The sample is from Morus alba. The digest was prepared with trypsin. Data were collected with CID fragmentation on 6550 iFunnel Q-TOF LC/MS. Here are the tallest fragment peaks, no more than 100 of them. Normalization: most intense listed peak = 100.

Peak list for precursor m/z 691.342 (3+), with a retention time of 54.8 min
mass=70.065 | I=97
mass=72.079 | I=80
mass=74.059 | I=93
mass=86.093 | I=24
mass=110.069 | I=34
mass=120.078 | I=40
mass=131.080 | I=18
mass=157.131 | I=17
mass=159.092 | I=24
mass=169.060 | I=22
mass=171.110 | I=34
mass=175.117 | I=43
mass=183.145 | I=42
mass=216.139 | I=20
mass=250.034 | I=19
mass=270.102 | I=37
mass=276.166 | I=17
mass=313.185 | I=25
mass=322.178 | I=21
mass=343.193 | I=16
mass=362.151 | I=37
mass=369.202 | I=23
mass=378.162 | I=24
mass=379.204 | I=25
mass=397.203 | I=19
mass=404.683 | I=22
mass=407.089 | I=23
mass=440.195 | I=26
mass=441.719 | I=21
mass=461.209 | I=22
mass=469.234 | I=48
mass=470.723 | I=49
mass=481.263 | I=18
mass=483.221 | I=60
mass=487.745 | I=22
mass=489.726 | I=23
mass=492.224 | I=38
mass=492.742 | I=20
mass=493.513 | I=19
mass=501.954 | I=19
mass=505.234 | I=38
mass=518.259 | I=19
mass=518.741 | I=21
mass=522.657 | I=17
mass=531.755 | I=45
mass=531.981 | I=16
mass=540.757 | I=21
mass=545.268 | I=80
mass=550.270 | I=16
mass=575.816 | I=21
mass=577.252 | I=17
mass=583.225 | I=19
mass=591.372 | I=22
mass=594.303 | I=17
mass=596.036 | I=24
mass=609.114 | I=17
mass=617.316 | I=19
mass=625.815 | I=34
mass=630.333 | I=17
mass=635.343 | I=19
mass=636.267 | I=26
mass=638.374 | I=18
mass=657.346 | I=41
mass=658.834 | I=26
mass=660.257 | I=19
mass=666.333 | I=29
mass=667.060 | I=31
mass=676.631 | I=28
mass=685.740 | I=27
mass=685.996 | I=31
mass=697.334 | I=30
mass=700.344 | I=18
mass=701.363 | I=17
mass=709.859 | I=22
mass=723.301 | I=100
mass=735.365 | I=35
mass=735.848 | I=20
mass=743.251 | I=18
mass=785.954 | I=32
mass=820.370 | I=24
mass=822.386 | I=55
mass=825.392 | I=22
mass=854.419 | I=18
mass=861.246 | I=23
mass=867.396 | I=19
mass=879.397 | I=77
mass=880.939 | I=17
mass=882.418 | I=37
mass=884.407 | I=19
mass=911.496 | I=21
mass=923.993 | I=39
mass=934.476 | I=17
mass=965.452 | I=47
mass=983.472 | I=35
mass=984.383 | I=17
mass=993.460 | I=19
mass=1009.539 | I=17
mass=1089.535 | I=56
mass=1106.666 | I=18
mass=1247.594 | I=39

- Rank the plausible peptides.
  ALHGGNFQGTPIGVSMDNTR
Confidence in the match: 0.99

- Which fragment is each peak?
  {"immonium P": 70.065, "immonium V": 72.079, "immonium T": 74.059, "immonium L/I": 86.093, "immonium H": 110.069, "immonium F": 120.078, "a2": 157.131, "int. IG": 171.110, "y1": 175.117, "y2": 276.166, "y6^2": 362.151, "b4": 379.204, "b8-NH3^2": 404.683, "y8^2": 440.195, "b9^2": 441.719, "b10-H2O^2": 483.221, "y9-H2O^2": 487.745, "y4": 505.234, "b11-H2O^2": 531.755, "b11^2": 540.757, "y10^2": 545.268, "b6": 550.270, "b13-NH3^2": 617.316, "b13^2": 625.815, "y5": 636.267, "b14-H2O^2": 666.333, "b7": 697.334, "b15-H2O^2": 709.859, "y6": 723.301, "y7": 822.386, "b8": 825.392, "a9": 854.419, "y17-NH3^2": 867.396, "y8": 879.397, "b9": 882.418, "b10-H2O": 965.452, "b10": 983.472, "y10": 1089.535, "y12": 1247.594}

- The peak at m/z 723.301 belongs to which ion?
  The peak at m/z 723.301 belongs to y6, i.e. the last 6 residues (SMDNTR), charge 1+.

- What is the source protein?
  Phenylalanine ammonia-lyase (PAL, D7RHB8), residues 404 to 423 (other genes whose proteins hold it: 6).

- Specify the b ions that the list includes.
  b4, b6, b7, b8, b9, b10, b11 and b13.